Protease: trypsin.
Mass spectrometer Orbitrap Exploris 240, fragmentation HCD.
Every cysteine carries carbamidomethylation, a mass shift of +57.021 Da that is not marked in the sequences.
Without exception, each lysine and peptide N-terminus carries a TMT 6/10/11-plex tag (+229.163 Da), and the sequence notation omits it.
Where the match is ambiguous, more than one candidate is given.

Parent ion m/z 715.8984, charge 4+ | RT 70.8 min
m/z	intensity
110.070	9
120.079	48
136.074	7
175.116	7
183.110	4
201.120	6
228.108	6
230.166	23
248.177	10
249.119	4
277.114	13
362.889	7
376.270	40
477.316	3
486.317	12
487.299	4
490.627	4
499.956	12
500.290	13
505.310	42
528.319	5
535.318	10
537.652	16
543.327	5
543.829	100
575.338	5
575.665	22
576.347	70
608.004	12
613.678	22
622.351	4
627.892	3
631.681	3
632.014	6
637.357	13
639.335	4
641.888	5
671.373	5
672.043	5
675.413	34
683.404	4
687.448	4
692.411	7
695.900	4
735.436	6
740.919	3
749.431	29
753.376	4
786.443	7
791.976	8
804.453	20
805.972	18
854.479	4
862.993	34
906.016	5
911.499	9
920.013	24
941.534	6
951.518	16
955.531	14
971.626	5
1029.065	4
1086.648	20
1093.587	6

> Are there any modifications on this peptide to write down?
None.

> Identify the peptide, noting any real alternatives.
LRKDDPVTNLNNAFEVAEK, 99%

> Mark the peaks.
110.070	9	?
120.079	48	imm(F)
136.074	7	?
175.116	7	?
183.110	4	internal VT-H2O
201.120	6	internal VT
228.108	6	?
230.166	23	intact tag
248.177	10	?
249.119	4	internal FE-CO
277.114	13	internal FE
362.889	7	b5³⁺
376.270	40	y1
477.316	3	?
486.317	12	b4²⁺
487.299	4	y2-H2O
490.627	4	?
499.956	12	b9³⁺
500.290	13	b9³⁺ 13C
505.310	42	y2
528.319	5	?
535.318	10	b5-NH3²⁺
537.652	16	b10³⁺
543.327	5	?
543.829	100	b5²⁺
575.338	5	?
575.665	22	b11³⁺
576.347	70	y3
608.004	12	?
613.678	22	b12³⁺
622.351	4	?
627.892	3	?
631.681	3	?
632.014	6	?
637.357	13	b13³⁺
639.335	4	internal PVTNLN
641.888	5	b7²⁺
671.373	5	?
672.043	5	?
675.413	34	y4
683.404	4	b8-H2O²⁺
687.448	4	?
692.411	7	b8²⁺
695.900	4	?
735.436	6	?
740.919	3	b9-NH3²⁺
749.431	29	b9²⁺
753.376	4	?
786.443	7	y5-H2O
791.976	8	?
804.453	20	y5
805.972	18	b10²⁺
854.479	4	b11-NH3²⁺
862.993	34	b11²⁺
906.016	5	?
911.499	9	b12-NH3²⁺
920.013	24	b12²⁺
941.534	6	?
951.518	16	y6
955.531	14	b13²⁺
971.626	5	b4
1029.065	4	b14²⁺
1086.648	20	b5
1093.587	6	b15²⁺

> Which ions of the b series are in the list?
b4, b5, b7, b8, b9, b10, b11, b12, b13, b14 and b15.